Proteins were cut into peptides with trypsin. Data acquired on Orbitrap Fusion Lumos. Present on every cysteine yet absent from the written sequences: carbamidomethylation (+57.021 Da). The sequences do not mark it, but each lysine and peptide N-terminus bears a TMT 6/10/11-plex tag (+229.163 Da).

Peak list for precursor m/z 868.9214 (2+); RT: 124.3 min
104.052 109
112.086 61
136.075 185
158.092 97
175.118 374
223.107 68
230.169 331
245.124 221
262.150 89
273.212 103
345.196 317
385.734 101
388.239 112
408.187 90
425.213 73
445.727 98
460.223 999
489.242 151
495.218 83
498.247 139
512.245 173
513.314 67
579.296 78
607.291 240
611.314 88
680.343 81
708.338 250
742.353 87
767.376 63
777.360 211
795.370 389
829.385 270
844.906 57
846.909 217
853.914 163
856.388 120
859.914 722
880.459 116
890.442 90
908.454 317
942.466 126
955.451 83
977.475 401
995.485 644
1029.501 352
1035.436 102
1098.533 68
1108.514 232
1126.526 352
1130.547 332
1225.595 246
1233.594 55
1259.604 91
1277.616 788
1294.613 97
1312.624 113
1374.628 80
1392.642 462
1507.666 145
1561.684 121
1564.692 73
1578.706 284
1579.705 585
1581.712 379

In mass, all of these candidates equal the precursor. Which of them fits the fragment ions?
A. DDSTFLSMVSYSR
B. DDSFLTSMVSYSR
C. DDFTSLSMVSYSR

C. Matched b and y ions: 18 for A, 16 for B and 22 for C.

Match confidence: 99%
Peak annotations:
175.118: y1
262.150: y2
425.213: y3
512.245: y4
611.314: y5
742.353: y6
829.385: y7
942.466: y8
1029.501: y9
1130.547: y10
1277.616: y11
1392.642: y12
345.196: b1
460.223: b2
607.291: b3
708.338: b4
795.370: b5
908.454: b6
995.485: b7
1126.526: b8
1225.595: b9
1312.624: b10
158.092: y1-NH3
245.124: y2-NH3
408.187: y3-NH3
495.218: y4-NH3
1259.604: y11-H2O
1374.628: y12-H2O
777.360: b5-H2O
890.442: b6-H2O
977.475: b7-H2O
1108.514: b8-H2O
1294.613: b10-H2O
579.296: a3
680.343: a4
767.376: a5
880.459: a6
1098.533: a8
859.914: prec-H2O++
104.052: immonium M
112.086: immonium R-NH3
136.075: immonium Y
230.169: intact tag